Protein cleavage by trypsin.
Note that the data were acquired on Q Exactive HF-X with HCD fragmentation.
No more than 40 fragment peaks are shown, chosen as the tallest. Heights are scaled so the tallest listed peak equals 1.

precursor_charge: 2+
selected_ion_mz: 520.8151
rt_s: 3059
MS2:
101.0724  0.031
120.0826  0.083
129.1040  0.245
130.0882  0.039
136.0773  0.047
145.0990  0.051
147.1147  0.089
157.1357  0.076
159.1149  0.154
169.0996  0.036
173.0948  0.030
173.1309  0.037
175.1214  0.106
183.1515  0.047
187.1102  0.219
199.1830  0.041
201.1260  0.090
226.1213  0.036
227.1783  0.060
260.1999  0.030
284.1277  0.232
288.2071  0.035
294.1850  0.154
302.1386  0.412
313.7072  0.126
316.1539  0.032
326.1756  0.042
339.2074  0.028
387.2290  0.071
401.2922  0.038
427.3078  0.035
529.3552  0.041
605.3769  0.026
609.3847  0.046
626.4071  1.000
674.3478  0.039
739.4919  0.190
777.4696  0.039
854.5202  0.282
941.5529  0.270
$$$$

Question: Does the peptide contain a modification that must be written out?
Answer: No, nothing to report.

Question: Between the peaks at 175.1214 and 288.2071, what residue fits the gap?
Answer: With a residue mass of 113.0841, leucine or isoleucine (L/I) matches the gap of 113.0857.

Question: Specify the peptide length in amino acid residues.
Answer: Length: 9 residues.

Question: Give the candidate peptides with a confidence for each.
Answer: VSDLPQLLR
Certainty: 0.99

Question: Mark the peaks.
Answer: 175.12 y1, 288.21 y2, 401.29 y3, 529.36 y4, 626.41 y5, 313.71 y5²⁺, 739.49 y6, 854.52 y7, 941.55 y8, 187.11 b2, 302.14 b3, 609.38 y5-NH3, 169.10 b2-H2O, 284.13 b3-H2O, 159.11 a2, 199.18 int(LL-CO), 226.12 int(PQ), 227.18 int(LL), 316.15 int(SDL), 326.18 int(DLP), 339.21 int(LPQ), 101.07 immonium Q

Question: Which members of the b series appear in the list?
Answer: b2 and b3.

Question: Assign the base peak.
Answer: It is y5 at m/z 626.4071: the last 5 residues (PQLLR), charge 1+.

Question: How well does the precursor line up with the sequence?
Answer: The theoretical value, m/z 520.8086, yields a relative error of +12.5 ppm.